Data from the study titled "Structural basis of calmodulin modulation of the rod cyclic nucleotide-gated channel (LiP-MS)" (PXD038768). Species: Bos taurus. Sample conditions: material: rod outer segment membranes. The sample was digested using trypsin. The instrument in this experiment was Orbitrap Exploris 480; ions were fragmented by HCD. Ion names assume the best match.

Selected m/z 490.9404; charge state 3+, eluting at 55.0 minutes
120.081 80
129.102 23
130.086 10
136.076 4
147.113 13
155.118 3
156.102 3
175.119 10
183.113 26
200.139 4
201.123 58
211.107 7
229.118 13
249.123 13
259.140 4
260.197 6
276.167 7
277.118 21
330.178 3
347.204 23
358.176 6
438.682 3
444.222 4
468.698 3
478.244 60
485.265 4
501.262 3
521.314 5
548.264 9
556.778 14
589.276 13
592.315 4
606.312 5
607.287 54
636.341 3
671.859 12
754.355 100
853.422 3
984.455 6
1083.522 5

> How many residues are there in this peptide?
13 residues long.

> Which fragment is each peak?
immonium F 120.081, b2-NH3 183.113, y1-H2O 129.102, b10^2+ 556.778, y1 147.113, y12^2+ 671.859, y1-NH3 130.086, b10-NH3^2+ 548.264, y2 260.197, y9^2+ 521.314, b11^2+ 606.312, b8^2+ 444.222, precursor-NH3^3+ 485.265, b2 200.139, y11^2+ 636.341

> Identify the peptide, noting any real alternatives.
KADDGRPFPQVIK
P(correct): 0.99

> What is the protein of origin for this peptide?
Fructose-bisphosphate aldolase (ALDOA, A0ABI0NJ70), residues 168 to 180.

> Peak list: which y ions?
y1, y2, y9, y11 and y12.